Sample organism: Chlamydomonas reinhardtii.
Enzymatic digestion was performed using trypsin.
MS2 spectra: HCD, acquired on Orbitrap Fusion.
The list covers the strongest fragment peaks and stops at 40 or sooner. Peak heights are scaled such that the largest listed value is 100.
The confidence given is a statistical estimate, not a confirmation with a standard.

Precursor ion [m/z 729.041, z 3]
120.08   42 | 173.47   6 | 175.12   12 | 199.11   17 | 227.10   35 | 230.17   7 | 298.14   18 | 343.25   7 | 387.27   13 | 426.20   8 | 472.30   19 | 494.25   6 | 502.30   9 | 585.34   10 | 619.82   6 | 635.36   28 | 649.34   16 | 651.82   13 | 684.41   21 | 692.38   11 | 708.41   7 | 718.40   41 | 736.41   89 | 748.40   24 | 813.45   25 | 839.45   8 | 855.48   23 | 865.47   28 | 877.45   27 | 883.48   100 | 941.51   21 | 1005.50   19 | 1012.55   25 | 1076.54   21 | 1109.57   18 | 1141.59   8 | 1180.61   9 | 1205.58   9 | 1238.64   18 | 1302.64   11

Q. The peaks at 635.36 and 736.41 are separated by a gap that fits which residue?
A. The residue mass of threonine (T) is 101.05, which matches the gap of 101.05.

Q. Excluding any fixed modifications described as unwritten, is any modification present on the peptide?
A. Reportable modification: yes; a TMT 6/10/11-plex tag on the N-terminus and oxidation on M12.

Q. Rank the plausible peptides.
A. (+229.16)-IEYTFPEAQEVM(+15.99)DLVR
Reliability: firm

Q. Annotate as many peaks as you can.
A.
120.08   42 F immonium | 173.47   6 unassigned | 175.12   12 y1 | 199.11   17 int PE-CO | 227.10   35 int PE | 230.17   7 whole tag | 298.14   18 int PEA | 343.25   7 b1 | 387.27   13 y3 | 426.20   8 int PEAQ | 472.30   19 b2 | 494.25   6 y8-H2O²⁺ | 502.30   9 y4 | 585.34   10 y5-CH4SO | 619.82   6 y11-CH4SO²⁺ | 635.36   28 b3 | 649.34   16 y5 | 651.82   13 y11²⁺ | 684.41   21 y6-CH4SO | 692.38   11 unassigned | 708.41   7 a4 | 718.40   41 b4-H2O | 736.41   89 b4 | 748.40   24 y6 | 813.45   25 y7-CH4SO | 839.45   8 unassigned | 855.48   23 a5 | 865.47   28 b5-H2O | 877.45   27 y7 | 883.48   100 b5 | 941.51   21 y8-CH4SO | 1005.50   19 y8 | 1012.55   25 y9-CH4SO | 1076.54   21 y9 | 1109.57   18 b7 | 1141.59   8 y10-CH4SO | 1180.61   9 b8 | 1205.58   9 y10 | 1238.64   18 y11-CH4SO | 1302.64   11 y11

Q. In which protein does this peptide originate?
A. Uncharacterized protein (CHLRE_12g517150v5, A8J6A7), residues 123 to 138 (not unique: other genes encoding it, 1).

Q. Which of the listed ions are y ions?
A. y1, y3, y4, y5, y6, y7, y8, y9, y10 and y11.